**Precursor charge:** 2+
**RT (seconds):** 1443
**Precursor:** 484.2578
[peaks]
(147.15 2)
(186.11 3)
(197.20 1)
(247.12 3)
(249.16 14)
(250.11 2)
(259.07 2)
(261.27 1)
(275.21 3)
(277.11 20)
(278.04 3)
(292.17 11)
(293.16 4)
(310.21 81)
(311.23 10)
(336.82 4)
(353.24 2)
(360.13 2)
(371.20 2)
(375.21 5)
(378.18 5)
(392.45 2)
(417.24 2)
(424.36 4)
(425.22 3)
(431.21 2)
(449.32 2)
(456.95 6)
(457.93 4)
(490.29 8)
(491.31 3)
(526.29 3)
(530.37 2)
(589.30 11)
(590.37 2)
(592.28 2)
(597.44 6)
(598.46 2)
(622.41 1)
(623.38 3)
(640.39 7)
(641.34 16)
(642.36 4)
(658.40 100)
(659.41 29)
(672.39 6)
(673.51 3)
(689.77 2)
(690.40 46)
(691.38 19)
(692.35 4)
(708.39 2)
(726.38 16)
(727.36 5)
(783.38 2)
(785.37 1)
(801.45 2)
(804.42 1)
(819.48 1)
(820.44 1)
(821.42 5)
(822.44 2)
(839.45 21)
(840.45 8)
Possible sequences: {"KLEATDYK": "firm, 99%"}
Modifications: none | Molecular formula: C43H70N10O15 | Mass error: -1.2 ppm | Share of listed intensity explained: 57% | From protein: Uncharacterized protein (mhp537, Q600B9) | Protein's organism: Mesomycoplasma hyopneumoniae | Residues whose order the peaks leave open: A4-D6
Fragment ions: 147.15: y1; 292.17: y2-H2O; 310.21: y2; 371.20: b3; 424.36: b4-H2O; 597.44: y5; 598.46: y5+i; 640.39: b6-H2O; 641.34: b6-NH3; 642.36: b6-NH3+i; 658.40: b6; 659.41: b6+i; 708.39: y6-H2O; 726.38: y6; 727.36: y6+i; 839.45: y7; 840.45: y7+i

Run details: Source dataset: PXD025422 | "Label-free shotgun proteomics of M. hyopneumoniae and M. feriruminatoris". The study covers Mesomycoplasma hyopneumoniae 232 and Mycoplasma feriruminatoris. The sample: strain: 232; material: cells; medium: Hayflick medium without glucose with 0.5% sodium pyruvate; time: 48 h growth. Proteins were cut into peptides with trypsin. Instrument: LTQ Orbitrap Velos, CID. Fragments were measured at unit resolution, so match them within 0.5 m/z.